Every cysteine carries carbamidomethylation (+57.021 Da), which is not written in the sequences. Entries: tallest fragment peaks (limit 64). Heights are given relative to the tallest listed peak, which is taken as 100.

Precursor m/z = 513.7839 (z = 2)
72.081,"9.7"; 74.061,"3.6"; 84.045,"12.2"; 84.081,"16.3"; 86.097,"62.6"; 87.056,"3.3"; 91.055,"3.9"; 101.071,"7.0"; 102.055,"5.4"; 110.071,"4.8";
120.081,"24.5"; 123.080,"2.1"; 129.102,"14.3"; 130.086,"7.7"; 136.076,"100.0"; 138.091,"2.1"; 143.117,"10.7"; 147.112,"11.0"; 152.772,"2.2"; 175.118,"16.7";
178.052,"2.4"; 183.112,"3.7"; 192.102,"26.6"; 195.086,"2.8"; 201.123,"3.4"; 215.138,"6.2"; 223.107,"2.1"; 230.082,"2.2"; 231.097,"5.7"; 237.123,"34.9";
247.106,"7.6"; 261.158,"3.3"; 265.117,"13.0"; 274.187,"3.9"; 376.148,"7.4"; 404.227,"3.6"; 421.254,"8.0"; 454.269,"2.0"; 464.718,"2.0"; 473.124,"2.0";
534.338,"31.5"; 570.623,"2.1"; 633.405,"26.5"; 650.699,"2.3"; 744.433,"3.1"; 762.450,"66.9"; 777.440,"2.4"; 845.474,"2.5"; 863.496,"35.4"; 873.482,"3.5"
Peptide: YTEVLFVR
Assignment confidence: 0.60
Could also be: YTEVIFVR (0.35)
Neutral mass: 1025.553 Da
Ion assignments under the best match:
- 175.12: y(1)+
- 274.19: y(2)+
- 421.25: y(3)+
- 534.34: y(4)+
- 633.41: y(5)+
- 762.45: y(6)+
- 863.50: y(7)+
- 265.12: b(2)+
- 404.23: y(3)-NH3+
- 744.43: y(6)-H2O+
- 247.11: b(2)-H2O+
- 376.15: b(3)-H2O+
- 237.12: a(2)+
- 231.10: int(TE)
- 261.16: int(LF)
- 72.08: immonium V
- 74.06: immonium T
- 84.05: immonium E-H2O
- 86.10: immonium L/I
- 102.06: immonium E
- 120.08: immonium F
- 136.08: immonium Y

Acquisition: Taxon: Flavobacterium johnsoniae. The sample: strain: CJ1827 (streptomycin-resistant derivative of ATCC 17061); material: cell lysate; medium: Casitone Yeast Extract (CYE); extract: anti-GFP co-immunoprecipitation after DSSO cross-linking. The digestion used trypsin. Acquisition was done on Q Exactive Plus. Charge deconvolution was applied to those fragments whose charge was readable.